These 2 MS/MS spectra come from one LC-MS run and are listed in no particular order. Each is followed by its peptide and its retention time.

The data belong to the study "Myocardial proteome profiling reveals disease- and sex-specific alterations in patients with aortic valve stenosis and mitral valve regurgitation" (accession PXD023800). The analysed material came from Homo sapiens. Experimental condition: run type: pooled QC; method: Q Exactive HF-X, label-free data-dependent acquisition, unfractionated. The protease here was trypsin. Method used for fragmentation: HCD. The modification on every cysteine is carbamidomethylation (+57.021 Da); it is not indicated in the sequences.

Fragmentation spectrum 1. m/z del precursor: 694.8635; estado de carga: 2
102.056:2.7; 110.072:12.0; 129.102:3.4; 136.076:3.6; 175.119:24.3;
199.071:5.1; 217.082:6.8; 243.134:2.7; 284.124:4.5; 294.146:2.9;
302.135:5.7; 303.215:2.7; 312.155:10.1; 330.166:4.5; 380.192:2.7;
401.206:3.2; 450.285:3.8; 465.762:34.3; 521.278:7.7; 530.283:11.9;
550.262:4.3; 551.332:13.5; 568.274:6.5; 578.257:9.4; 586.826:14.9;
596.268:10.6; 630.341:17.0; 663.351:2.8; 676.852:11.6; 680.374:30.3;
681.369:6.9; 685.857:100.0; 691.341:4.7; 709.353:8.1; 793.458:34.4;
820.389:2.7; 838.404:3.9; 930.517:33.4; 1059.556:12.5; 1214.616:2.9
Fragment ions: 175.119 y1 | 303.215 y2 | 450.285 y3 | 551.332 y4 | 680.374 y5 | 793.458 y6 | 930.517 y7 | 465.762 y7++ | 1059.556 y8 | 530.283 y8++ | 586.826 y9++ | 630.341 y10++ | 217.082 b2 | 330.166 b3 | 596.268 b5 | 709.353 b6 | 1214.616 b10 | 663.351 y5-NH3 | 521.278 y8-H2O++ | 199.071 b2-H2O | 312.155 b3-H2O | 578.257 b5-H2O | 691.341 b6-H2O | 820.389 b7-H2O | 102.056 a1 | 568.274 a5 | 685.857 prec-H2O++ | 243.134 internal-LE | 380.192 internal-LEH | 110.072 Imm-H
Interpretation: ESLEHLETFKR [99%]
Retention time: 125.7 min

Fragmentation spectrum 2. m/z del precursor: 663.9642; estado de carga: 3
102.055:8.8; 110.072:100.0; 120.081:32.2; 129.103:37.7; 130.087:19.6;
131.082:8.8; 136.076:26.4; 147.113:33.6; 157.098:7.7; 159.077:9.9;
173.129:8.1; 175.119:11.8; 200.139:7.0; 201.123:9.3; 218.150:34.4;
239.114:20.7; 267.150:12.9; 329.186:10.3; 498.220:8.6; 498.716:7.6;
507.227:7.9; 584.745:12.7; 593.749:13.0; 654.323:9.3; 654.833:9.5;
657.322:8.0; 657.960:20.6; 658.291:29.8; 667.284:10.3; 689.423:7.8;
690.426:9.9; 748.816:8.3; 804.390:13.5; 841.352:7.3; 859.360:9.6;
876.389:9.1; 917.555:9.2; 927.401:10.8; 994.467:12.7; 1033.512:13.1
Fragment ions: 147.113 y1 | 218.150 y2 | 657.322 y5 | 804.390 y6 | 994.467 y7 | 876.389 y13++ | 239.114 b2 | 859.360 b7 | 498.716 b8++ | 593.749 b9++ | 667.284 b10++ | 748.816 b11++ | 129.103 y1-H2O | 130.087 y1-NH3 | 200.139 y2-H2O | 201.123 y2-NH3 | 329.186 y3-H2O | 841.352 b7-H2O | 584.745 b9-H2O++ | 657.960 prec-H2O+++ | 658.291 prec-NH3+++ | 102.055 Imm-E | 110.072 Imm-H | 120.081 Imm-F | 136.076 Imm-Y
Interpretation: HTAEYQEHW[Trp->Kynurenin]FYFEAK [90%]
Retention time: 117.5 min